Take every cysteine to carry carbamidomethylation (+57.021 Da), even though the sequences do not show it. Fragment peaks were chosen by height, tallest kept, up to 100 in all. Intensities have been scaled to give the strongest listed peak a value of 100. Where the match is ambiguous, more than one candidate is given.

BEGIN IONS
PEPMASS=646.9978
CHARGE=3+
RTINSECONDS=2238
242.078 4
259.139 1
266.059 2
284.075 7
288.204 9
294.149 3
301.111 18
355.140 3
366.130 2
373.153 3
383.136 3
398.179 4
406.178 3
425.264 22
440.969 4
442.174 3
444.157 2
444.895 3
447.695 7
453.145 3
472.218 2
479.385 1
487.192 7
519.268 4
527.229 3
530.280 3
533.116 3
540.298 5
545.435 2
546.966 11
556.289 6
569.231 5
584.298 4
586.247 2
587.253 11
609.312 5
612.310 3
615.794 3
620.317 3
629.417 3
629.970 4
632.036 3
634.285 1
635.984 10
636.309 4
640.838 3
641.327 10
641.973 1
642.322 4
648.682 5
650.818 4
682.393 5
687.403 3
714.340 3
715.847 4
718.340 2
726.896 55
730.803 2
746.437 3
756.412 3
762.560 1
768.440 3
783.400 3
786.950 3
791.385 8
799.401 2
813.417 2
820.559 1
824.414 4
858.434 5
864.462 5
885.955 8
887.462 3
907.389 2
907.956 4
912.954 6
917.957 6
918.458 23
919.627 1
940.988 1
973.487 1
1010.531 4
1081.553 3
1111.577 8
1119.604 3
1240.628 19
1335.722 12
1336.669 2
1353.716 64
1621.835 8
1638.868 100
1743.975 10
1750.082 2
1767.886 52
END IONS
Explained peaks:
mz,ion
288.204,y2 +IR
425.264,y3 +H
540.298,y4 +D
783.400,y6 +DK
1111.577,y9 +NLT
556.289,y9++
1240.628,y10 +E
1353.716,y11 +L
726.896,y12++ +V
1638.868,y13 +W
1767.886,y14 +E
912.954,y15++ +G
301.111,b3 +NGE
487.192,b4 +W
612.310,y10-NH3++
1335.722,y11-H2O
1336.669,y11-NH3
1621.835,y13-NH3
569.231,b5-NH3
641.327,prec-NH3+++
355.140,int. GEW-H2O
373.153,int. GEW
472.218,int. GEWV
Candidate peptides:
* NGEWVLENLTDKDHIR: confident
Elemental formula: C84H131N25O28
Precursor error: +6.2 ppm
Explained intensity: 60%
Bonds covered: 11 of 15
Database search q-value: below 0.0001
Measured neutral mass: 1937.972 Da
Order not shown by the fragments: N8-T10, D11-K12, I15-R16

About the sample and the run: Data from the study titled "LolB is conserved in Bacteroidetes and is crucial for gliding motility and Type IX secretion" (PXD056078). Species: Flavobacterium johnsoniae. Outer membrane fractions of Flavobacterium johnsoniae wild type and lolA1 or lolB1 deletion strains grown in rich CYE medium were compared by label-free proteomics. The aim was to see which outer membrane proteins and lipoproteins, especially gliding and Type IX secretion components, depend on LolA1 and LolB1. Protein digestion was performed with trypsin. For these measurements the instrument was timsTOF Pro.